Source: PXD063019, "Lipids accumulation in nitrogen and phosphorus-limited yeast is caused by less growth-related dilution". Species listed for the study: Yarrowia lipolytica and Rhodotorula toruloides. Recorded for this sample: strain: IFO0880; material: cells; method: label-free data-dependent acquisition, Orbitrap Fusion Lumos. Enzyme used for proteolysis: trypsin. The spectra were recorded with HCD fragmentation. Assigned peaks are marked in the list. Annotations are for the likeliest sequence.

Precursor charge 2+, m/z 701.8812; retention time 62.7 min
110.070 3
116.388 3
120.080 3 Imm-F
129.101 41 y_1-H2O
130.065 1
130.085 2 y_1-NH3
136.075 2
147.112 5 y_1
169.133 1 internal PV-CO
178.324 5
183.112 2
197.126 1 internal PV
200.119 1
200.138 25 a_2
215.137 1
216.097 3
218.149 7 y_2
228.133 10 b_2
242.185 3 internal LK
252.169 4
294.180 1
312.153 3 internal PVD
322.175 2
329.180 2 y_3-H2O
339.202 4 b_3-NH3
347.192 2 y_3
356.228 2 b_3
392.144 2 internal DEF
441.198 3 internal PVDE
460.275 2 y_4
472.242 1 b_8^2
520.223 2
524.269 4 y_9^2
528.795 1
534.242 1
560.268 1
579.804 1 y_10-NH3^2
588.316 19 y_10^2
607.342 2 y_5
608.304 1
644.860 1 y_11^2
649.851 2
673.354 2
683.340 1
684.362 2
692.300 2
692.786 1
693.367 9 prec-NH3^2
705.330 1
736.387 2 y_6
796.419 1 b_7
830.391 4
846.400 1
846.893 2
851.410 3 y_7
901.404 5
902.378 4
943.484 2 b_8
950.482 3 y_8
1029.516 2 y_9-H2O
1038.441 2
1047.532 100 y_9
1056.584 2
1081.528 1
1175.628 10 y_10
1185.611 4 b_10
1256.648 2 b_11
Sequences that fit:
- NLKPVDEFLEAK [0.99]
Chemical formula: C64H103N15O20
Calculated mass: 1401.7504 Da
Bonds covered: 11 of 11
Precursor neutral mass: 1401.748 Da